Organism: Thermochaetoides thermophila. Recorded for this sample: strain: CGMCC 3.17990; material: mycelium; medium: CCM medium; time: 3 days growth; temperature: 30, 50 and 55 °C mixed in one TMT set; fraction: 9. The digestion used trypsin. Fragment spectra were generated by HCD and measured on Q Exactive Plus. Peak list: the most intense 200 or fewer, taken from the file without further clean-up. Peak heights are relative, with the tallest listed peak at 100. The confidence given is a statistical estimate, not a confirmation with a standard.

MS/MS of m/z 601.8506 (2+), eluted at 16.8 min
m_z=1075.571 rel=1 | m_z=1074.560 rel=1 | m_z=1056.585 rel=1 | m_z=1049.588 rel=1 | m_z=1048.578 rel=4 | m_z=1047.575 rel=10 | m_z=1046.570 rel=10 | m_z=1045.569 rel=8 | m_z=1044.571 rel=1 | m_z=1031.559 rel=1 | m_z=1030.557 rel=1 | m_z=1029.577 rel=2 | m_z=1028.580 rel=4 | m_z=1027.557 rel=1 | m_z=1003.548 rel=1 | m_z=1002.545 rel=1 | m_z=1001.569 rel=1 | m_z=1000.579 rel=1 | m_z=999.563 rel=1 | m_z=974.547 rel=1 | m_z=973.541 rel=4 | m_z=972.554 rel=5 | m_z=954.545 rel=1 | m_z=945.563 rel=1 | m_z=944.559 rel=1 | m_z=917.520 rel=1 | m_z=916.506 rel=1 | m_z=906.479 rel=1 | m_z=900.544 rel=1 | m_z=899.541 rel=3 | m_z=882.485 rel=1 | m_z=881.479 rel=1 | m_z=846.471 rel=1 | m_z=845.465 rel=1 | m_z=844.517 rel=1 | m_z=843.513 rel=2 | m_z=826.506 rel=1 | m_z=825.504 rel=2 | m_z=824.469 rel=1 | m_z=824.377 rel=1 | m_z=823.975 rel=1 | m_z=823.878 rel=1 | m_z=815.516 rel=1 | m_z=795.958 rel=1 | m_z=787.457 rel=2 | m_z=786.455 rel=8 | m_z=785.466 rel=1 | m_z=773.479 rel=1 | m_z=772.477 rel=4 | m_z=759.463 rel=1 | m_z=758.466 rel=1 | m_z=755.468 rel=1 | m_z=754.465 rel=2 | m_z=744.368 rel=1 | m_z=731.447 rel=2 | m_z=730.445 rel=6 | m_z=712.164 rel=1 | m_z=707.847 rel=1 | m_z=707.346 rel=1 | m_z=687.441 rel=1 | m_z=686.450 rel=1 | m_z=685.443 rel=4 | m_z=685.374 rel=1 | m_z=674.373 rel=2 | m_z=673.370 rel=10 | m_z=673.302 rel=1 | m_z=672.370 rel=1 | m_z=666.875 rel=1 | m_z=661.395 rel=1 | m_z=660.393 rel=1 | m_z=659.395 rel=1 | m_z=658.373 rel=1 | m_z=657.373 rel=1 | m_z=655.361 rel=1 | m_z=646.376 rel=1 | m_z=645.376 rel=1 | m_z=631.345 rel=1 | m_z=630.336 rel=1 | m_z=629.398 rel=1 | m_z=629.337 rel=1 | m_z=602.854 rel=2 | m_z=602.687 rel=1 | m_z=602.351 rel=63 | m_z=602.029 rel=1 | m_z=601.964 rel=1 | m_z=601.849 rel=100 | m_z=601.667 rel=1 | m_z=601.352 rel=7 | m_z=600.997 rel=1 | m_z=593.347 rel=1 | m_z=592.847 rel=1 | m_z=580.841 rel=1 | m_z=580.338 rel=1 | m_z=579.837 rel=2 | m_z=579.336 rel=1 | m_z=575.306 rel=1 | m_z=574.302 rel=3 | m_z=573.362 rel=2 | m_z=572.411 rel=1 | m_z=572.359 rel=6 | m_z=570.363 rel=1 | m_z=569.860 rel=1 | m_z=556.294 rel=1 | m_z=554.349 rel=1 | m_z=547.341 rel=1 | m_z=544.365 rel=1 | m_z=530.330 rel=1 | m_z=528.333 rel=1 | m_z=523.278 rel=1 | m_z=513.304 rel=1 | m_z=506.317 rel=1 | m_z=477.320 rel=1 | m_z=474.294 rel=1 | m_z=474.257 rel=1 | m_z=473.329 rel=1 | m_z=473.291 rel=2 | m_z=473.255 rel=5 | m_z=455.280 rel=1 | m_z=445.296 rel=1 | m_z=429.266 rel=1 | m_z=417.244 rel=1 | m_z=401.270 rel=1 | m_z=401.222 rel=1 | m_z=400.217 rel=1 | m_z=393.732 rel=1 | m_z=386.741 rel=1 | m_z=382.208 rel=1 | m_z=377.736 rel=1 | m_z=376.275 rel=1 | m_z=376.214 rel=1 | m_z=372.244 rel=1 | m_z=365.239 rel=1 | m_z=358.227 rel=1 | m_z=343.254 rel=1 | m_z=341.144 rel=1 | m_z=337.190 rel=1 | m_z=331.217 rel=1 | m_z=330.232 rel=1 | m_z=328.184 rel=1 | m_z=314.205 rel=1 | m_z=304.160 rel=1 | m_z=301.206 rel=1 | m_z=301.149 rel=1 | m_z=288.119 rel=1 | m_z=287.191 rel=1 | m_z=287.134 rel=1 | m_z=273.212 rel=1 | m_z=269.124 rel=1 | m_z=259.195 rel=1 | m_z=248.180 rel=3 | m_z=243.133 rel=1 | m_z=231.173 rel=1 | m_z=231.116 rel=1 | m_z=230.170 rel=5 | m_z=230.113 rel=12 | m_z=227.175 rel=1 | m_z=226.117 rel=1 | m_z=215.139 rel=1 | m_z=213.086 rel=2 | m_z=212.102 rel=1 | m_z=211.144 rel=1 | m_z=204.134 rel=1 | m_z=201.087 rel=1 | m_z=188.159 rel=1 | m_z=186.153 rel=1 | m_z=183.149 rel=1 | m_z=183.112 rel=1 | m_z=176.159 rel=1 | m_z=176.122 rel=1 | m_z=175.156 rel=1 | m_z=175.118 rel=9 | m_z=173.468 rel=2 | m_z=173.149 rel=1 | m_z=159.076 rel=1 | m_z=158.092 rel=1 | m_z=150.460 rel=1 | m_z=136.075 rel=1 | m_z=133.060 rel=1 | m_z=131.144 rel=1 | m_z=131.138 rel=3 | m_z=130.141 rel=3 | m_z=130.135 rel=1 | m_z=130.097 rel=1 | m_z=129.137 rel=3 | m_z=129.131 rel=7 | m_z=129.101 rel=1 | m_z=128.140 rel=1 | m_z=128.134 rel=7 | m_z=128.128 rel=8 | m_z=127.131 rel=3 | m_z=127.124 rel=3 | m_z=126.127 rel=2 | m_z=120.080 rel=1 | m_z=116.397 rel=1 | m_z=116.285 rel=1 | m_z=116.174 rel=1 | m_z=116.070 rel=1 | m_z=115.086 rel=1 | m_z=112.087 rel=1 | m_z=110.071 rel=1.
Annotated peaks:
  601.85 precursor++
  602.35 precursor++ iso1
  673.37 b5
  175.12 y1
  786.46 b6
  128.13 reporter ion
  129.13 reporter ion
  128.13 reporter ion
  730.45 y6
  473.26 b3
  230.17 intact tag
  1028.58 b8
  130.14 reporter ion
  131.14 reporter ion
  129.14 reporter ion
  899.54 b7
  574.30 b4
  127.12 reporter ion
  127.13 reporter ion
  787.46 b6 iso1
  126.13 reporter ion
  731.45 y6 iso1
  674.37 b5 iso1
  602.85 precursor++ iso2
  1029.58 b8 iso1
  592.85 precursor-H2O++
  645.38 a5
  900.54 b7 iso1
  400.22 y3-NH3
  287.13 y2-NH3
  593.35 precursor-H2O++ iso1
  474.26 b3 iso1
  845.47 y7
  916.51 y8
  287.19 b1
  158.09 y1-NH3
  112.09 imm. R-NH3
  358.23 b2
  417.24 y3
  575.31 b4 iso1
  655.36 b5-H2O
  629.40 y5
  304.16 y2
  513.30 y4-NH3
  1000.58 a8
  176.12 y1 iso1
  130.14 reporter ion
  330.23 a2
  556.29 b4-H2O
  646.38 a5 iso1
  231.17 intact tag iso1
  259.20 a1
  530.33 y4
  846.47 y7 iso1
  288.12 int. ADT
  131.14 reporter ion
  128.14 reporter ion
  314.21 int. TVI
  401.22 y3-NH3 iso1
ID: [TMT6plex]-GADTVILER
Estimated probability: 99%
PTMs: a TMT 6/10/11-plex tag on the N-terminus
Elemental formula: C49[13C]4H92N13[15N]O17
Matched intensity: 66%
Bonds covered: 8 of 8
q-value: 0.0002